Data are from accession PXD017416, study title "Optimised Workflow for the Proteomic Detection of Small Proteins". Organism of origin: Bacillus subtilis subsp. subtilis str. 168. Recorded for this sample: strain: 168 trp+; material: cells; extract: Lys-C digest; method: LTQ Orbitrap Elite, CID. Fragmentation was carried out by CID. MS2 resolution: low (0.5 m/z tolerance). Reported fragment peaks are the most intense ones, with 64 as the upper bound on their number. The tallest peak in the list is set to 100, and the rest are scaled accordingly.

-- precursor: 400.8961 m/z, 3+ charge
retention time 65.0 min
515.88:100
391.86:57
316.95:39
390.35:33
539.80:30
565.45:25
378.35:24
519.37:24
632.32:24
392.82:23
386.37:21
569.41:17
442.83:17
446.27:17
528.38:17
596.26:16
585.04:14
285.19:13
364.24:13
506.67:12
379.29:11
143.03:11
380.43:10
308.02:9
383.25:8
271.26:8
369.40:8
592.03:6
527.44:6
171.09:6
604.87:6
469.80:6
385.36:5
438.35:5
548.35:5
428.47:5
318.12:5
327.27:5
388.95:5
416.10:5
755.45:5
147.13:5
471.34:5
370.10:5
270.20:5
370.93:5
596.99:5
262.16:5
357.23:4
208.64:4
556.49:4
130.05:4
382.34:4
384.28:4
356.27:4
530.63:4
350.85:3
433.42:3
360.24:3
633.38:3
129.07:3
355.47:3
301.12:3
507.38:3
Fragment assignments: y1 = 147.13, y4 = 446.27, y5 = 632.32, y5^2+ = 316.95, y8^2+ = 515.88, y9^2+ = 565.45, b2 = 171.09, b3 = 327.27, b5 = 569.41, b5^2+ = 285.19, b6 = 755.45, b6^2+ = 378.35, b7^2+ = 442.83, b8^2+ = 471.34, a2 = 143.03, y5 13C = 633.38
Likeliest peptide: AVRLEWEGIK
Match confidence: very high, 99%
Alternative assignments: nothing close
PTMs: none
Monoisotopic mass: 1199.6663 Da
Mass error: +0.2 ppm
Matched intensity: 41%
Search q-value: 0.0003
Protein match: Orotidine 5'-phosphate decarboxylase (pyrF, P25971)
Organism: Bacillus subtilis